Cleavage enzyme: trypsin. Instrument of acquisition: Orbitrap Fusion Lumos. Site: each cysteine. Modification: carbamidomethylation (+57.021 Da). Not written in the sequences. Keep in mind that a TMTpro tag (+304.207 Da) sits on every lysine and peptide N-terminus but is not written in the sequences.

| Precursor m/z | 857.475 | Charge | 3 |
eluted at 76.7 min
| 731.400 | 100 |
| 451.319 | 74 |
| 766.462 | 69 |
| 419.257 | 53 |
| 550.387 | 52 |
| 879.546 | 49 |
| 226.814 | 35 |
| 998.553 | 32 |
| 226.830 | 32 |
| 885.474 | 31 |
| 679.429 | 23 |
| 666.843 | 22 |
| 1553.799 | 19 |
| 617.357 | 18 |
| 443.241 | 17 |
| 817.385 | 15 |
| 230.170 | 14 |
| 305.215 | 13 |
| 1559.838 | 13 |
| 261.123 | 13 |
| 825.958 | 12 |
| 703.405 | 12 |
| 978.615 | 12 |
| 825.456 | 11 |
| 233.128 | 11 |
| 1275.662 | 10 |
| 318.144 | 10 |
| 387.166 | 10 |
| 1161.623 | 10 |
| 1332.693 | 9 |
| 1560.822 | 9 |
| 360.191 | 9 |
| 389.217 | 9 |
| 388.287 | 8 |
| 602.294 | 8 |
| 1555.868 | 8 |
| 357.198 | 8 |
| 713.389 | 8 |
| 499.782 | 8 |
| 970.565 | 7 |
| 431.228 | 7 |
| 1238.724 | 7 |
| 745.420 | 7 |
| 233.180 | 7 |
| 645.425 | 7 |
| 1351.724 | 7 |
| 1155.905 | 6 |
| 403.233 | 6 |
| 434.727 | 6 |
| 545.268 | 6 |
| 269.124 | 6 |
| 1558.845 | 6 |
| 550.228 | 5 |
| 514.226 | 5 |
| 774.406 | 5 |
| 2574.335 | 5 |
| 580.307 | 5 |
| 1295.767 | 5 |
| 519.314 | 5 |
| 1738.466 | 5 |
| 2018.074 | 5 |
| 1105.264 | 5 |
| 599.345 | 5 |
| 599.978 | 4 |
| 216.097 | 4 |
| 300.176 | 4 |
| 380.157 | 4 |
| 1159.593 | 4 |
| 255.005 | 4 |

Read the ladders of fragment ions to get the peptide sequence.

Precursor m/z 857.475, charge 3+, neutral mass 2569.403 Da.

y series | from C-terminus | start H2O + H+ (19.018):
y1 451.319: +432.301 = K(+304.21)
y2 550.387: +99.068 = V
y3 679.429: +129.042 = E
y4 766.462: +87.033 = S
y5 879.546: +113.084 = L/I
y6 978.615: +99.069 = V
y8 1238.724: +260.109 = a gap that could be L/I + M(+15.99), or P + Y
Last y ion to MH+: 1331.69 = an unread stretch

b series, reading in from the N-terminus, initial value a proton (1.007):
b1 419.257: +418.250 = N with the terminal +304.21
b3 617.357: +198.100 = a gap that could be P + T
b4 731.400: +114.043 = N
b6 885.474: +154.074 = a gap that could be G + P
b7 998.553: +113.079 = L/I
b8 1161.623: +163.070 = Y
b9 1275.662: +114.039 = N
b10 1332.693: +57.031 = G

Combined: N[198.100]N[154.074]LYNG[260.109]VLSEVK. These steps give only the mass of each gap. L = Leu or Ile.

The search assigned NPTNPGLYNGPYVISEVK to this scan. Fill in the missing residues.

198.100: PT, 198.100 by calculation
154.074: PG, 154.074 by calculation
260.109: PY, 260.116 by calculation
Total: 2569.404 Da calculated, 2569.403 Da from the precursor.

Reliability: 90%
Alternative assignments: NPTNPGLYNGPYVITDVK, probability 5%
Marked peaks for the first candidate:
  731.400 b4
  451.319 y1
  766.462 y4
  419.257 b1
  550.387 y2
  879.546 y5
  998.553 b7
  885.474 b6
  679.429 y3
  617.357 b3
  305.215 cleaved tag
  261.123 internal PY
  703.405 a4
  978.615 y6
  233.128 internal PY-CO
  1275.662 b9
  318.144 internal GPY
  1161.623 b8
  1332.693 b10
  360.191 internal PYV
  602.294 internal PGLYNG
  713.389 b4-H2O
  970.565 a7
  431.228 internal PGLY
  1238.724 y8
  545.268 internal PGLYN
  269.124 internal NPG
  580.307 internal PTNPGL
  599.345 b3-H2O
  216.097 internal TN